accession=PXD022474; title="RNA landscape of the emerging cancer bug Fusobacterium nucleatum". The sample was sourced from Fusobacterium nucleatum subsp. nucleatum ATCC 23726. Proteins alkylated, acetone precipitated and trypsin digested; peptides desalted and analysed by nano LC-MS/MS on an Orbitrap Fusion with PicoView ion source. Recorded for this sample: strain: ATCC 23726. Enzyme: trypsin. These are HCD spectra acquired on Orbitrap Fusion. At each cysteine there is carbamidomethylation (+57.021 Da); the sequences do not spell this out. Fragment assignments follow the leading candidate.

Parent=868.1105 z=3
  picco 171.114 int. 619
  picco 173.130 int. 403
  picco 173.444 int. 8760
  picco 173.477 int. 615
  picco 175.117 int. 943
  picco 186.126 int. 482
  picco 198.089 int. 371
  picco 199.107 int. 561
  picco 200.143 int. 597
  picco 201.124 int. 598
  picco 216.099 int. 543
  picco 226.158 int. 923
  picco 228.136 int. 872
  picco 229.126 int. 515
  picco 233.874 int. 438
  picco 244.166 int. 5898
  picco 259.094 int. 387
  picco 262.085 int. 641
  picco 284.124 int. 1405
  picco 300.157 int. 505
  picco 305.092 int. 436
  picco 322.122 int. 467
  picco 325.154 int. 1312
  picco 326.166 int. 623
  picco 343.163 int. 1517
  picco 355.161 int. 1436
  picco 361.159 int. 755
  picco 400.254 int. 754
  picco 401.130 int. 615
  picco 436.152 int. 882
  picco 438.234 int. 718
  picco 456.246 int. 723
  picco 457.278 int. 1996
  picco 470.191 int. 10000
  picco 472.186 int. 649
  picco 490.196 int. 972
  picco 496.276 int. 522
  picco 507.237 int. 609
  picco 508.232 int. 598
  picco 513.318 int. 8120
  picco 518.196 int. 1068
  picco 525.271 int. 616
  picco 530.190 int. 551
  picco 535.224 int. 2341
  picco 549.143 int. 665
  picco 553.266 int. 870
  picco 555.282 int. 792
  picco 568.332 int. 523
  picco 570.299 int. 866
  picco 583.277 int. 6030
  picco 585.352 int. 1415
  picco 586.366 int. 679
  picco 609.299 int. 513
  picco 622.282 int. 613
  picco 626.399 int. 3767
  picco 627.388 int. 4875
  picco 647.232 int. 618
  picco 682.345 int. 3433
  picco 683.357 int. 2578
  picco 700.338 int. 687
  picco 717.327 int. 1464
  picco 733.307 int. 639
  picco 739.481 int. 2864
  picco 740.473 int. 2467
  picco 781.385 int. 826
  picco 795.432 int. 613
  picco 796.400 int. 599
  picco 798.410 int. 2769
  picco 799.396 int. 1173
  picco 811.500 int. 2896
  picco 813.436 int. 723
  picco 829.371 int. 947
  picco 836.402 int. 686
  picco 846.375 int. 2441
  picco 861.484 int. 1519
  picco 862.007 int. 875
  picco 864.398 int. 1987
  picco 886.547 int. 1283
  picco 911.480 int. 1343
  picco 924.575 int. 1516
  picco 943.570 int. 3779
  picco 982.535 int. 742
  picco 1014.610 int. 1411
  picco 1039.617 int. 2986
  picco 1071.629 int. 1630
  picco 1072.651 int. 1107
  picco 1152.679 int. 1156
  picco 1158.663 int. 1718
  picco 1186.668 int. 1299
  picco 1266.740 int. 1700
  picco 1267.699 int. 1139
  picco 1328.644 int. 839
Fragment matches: 175.12 [y1 +R]; 513.32 [y5]; 626.40 [y6 +L]; 739.48 [y7 +I]; 886.55 [y8 +F]; 943.57 [y9 +G]; 1014.61 [y10 +A]; 1071.63 [y11 +G]; 1158.66 [y12 +S]; 284.12 [b3 +[Delta:H(2)C(2)]-AGE]; 355.16 [b4 +A]; 470.19 [b5 +D]; 583.28 [b6 +L]; 682.35 [b7 +V]; 795.43 [b8 +I]; 555.28 [a6]; 198.09 [internal GGT-H2O]; 216.10 [internal GGT]; 300.16 [internal ADL]
Rank 1: [Delta:H(2)C(2)]-AGEADLVIAGGTESM[Oxidation]SGAGFILPGAIR (90%)
PTMs: an acetaldehyde adduct on the N-terminus and oxidation on M15
Explained intensity: 36%
Backbone bonds with an ion: 15 of 26
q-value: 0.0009
From protein: Acetyl-CoA C-acetyltransferase (atoB, D5RE94)
Residues: 104-130
Neutral mass: 2601.310 Da
Stretches of unproven order: A1-E3, A9-M15, P23-I26